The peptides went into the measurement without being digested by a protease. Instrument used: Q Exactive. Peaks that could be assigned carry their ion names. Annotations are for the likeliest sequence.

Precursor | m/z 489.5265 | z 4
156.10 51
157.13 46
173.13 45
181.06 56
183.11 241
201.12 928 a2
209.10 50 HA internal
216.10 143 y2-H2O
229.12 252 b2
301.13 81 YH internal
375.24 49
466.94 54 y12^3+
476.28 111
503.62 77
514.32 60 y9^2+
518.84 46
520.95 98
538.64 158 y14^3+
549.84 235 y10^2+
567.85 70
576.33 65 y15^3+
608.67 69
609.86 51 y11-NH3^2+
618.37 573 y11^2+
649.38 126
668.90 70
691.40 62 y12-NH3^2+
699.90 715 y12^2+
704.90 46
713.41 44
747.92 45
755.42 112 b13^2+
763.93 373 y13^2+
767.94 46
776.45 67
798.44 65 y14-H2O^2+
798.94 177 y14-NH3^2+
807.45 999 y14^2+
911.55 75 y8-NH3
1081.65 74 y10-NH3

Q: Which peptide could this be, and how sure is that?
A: LDLSQYHAVAVRRVLNT
Estimated confidence: 99%

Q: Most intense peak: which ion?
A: The peak at m/z 807.45 is the ion y14^2+, which here means the last 14 residues (SQYHAVAVRRVLNT), charge 2+.

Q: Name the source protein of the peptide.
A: Sulfhydryl oxidase 1 (Qsox1, Q8BND5, Mus musculus), residues 208 to 224.

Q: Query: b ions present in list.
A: b2 and b13.